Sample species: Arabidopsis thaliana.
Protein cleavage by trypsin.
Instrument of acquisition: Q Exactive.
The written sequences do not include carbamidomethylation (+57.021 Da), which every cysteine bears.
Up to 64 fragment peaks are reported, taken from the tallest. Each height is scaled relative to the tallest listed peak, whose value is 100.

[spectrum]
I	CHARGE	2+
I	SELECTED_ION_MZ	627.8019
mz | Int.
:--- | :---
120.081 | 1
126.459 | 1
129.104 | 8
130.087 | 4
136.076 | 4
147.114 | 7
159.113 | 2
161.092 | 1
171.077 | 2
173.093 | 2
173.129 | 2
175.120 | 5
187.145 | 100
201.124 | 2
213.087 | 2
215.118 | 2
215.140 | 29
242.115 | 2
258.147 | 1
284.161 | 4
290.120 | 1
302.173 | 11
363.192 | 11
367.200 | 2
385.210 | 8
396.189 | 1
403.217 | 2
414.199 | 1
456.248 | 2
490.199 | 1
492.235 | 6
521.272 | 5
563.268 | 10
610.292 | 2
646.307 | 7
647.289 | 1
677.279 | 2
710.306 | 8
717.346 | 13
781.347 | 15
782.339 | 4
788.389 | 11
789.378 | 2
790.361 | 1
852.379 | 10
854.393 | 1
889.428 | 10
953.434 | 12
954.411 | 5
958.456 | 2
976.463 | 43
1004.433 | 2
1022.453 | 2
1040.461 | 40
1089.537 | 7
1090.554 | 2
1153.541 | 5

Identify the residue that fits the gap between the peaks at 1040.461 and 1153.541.
Here the gap is 113.080, a match for leucine or isoleucine (L/I) with its residue mass of 113.084.

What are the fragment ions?
129.104 y1-H2O, 130.087 y1-NH3, 147.114 y1, 173.129 int IS-CO, 187.145 a2, 201.124 int IS, 215.140 b2, 284.161 b3-H2O, 302.173 b3, 610.292 y5, 790.361 y7-CH4SO, 889.428 y8-CH4SO, 953.434 y8, 976.463 y9-CH4SO, 1022.453 y9-H2O, 1040.461 y9, 1153.541 y10

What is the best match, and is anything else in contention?
* TISVDENTTM(ox)K (99%)

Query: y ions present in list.
y1, y5, y8, y9 and y10.

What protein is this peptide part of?
Phosphatidylinositol/phosphatidylcholine transfer protein SFH3 (SFH3, Q93ZE9), residues 351 to 361 (other genes whose proteins hold it: 4).

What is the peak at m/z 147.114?
The peak at m/z 147.114 is assigned to y1, which represents the last residue (K), charge 1+.

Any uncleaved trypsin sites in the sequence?
Zero.